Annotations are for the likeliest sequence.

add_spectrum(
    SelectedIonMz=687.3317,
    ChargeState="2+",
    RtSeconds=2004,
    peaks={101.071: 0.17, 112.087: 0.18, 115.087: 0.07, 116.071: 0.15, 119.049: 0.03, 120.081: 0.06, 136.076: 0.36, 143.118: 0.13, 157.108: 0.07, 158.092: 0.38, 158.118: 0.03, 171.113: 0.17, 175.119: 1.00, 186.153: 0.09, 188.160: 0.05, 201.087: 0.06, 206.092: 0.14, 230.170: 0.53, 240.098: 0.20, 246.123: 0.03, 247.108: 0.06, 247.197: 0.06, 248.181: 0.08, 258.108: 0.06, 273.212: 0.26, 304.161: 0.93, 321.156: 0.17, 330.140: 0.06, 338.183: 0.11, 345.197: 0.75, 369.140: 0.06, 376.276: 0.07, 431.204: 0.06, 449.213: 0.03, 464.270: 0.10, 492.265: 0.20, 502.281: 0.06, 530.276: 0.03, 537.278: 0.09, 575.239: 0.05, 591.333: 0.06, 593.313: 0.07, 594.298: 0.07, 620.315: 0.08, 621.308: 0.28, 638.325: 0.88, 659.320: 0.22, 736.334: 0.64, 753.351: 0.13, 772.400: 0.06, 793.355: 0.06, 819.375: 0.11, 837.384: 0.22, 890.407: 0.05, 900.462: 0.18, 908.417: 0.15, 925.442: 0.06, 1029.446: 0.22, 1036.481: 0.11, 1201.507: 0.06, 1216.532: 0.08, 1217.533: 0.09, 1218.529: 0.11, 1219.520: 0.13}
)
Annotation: 175.119: y1 | 338.183: y2 | 537.278: y4 | 638.325: y5 | 753.351: y6 | 345.197: b1 | 492.265: b2 | 621.308: b3 | 736.334: b4 | 837.384: b5 | 908.417: b6 | 1036.481: b7 | 157.108: y1-H2O | 158.092: y1-NH3 | 321.156: y2-NH3 | 449.213: y3-NH3 | 620.315: y5-H2O | 819.375: b5-H2O | 890.407: b6-H2O | 464.270: a2 | 593.313: a3 | 101.071: imm(Q) | 112.087: imm(R-NH3) | 120.081: imm(F) | 136.076: imm(Y) | 230.170: cleaved tag
Plausible peptides:
  [TMT6plex]-DFEDTAQYR [99%]
Matched intensity: 61%; Protein match: Myomesin-1 (Myom1, Q62234); Protein positions: 324-332; Protein's organism: Mus musculus; Neutral mass: 1372.649 Da; Cleavage: one end was not made by the enzyme; Order taken from the database: none

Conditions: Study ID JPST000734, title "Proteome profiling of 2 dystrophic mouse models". The sample comes from Mus musculus. Digestion: trypsin. Run on Q Exactive, fragmented with HCD.